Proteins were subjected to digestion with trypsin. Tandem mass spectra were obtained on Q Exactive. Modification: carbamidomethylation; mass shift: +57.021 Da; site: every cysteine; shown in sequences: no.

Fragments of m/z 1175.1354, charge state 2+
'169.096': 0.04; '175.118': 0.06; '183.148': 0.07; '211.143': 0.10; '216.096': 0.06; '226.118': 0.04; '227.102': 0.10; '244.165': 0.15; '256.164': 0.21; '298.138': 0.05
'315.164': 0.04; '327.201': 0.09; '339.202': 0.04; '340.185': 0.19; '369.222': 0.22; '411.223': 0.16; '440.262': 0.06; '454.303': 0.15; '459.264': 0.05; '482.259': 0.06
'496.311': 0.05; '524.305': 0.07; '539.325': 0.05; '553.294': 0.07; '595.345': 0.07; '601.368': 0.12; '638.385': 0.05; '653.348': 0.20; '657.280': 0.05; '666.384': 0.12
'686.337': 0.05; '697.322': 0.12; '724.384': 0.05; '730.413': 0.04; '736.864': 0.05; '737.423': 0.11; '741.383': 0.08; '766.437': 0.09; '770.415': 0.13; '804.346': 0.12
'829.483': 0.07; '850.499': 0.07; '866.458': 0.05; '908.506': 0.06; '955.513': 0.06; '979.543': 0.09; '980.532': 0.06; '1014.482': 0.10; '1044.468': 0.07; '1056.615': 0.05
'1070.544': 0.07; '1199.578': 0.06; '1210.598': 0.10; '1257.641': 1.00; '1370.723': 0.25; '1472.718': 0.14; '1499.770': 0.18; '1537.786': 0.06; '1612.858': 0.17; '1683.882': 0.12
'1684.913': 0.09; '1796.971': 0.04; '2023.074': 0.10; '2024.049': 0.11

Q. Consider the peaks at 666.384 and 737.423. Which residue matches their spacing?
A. A residue mass of 71.037, that of alanine (A), matches the observed gap of 71.039.

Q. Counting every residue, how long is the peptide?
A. Length: 23 residues.

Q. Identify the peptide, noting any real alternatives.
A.
#1 AALAPELALEIPSGSQAEFPLPK | firm, 99%

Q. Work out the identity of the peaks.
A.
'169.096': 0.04 [int. AP]; '175.118': 0.06 [?]; '183.148': 0.07 [int. IP-CO]; '211.143': 0.10 [int. IP]; '216.096': 0.06 [int. SQ]; '226.118': 0.04 [?]; '227.102': 0.10 [int. PE]; '244.165': 0.15 [y2]; '256.164': 0.21 [b3]; '298.138': 0.05 [int. APE]
'315.164': 0.04 [?]; '327.201': 0.09 [b4]; '339.202': 0.04 [?]; '340.185': 0.19 [int. PEL]; '369.222': 0.22 [?]; '411.223': 0.16 [int. LAPE]; '440.262': 0.06 [?]; '454.303': 0.15 [y4]; '459.264': 0.05 [?]; '482.259': 0.06 [?]
'496.311': 0.05 [?]; '524.305': 0.07 [int. PELAL]; '539.325': 0.05 [?]; '553.294': 0.07 [b6]; '595.345': 0.07 [?]; '601.368': 0.12 [y5]; '638.385': 0.05 [a7]; '653.348': 0.20 [int. PELALE]; '657.280': 0.05 [?]; '666.384': 0.12 [b7]
'686.337': 0.05 [?]; '697.322': 0.12 [?]; '724.384': 0.05 [?]; '730.413': 0.04 [y6]; '736.864': 0.05 [?]; '737.423': 0.11 [b8]; '741.383': 0.08 [y14-H2O^2]; '766.437': 0.09 [?]; '770.415': 0.13 [?]; '804.346': 0.12 [?]
'829.483': 0.07 [?]; '850.499': 0.07 [b9]; '866.458': 0.05 [?]; '908.506': 0.06 [?]; '955.513': 0.06 [?]; '979.543': 0.09 [b10]; '980.532': 0.06 [?]; '1014.482': 0.10 [?]; '1044.468': 0.07 [?]; '1056.615': 0.05 [?]
'1070.544': 0.07 [?]; '1199.578': 0.06 [?]; '1210.598': 0.10 [?]; '1257.641': 1.00 [y12]; '1370.723': 0.25 [y13]; '1472.718': 0.14 [?]; '1499.770': 0.18 [y14]; '1537.786': 0.06 [?]; '1612.858': 0.17 [y15]; '1683.882': 0.12 [y16]
'1684.913': 0.09 [?]; '1796.971': 0.04 [y17]; '2023.074': 0.10 [y19]; '2024.049': 0.11 [?]

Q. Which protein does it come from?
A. AHNAK nucleoprotein 2 (AHNAK2, A0A5F7ZVU6, Macaca mulatta), residues 4965 to 4987.

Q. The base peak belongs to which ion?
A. That's y12 at m/z 1257.641, in other words the last 12 residues (PSGSQAEFPLPK), charge 1+.

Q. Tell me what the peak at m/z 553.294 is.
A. At m/z 553.294 the ion is b6, which denotes the first 6 residues (AALAPE), charge 1+.

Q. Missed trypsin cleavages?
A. It has none.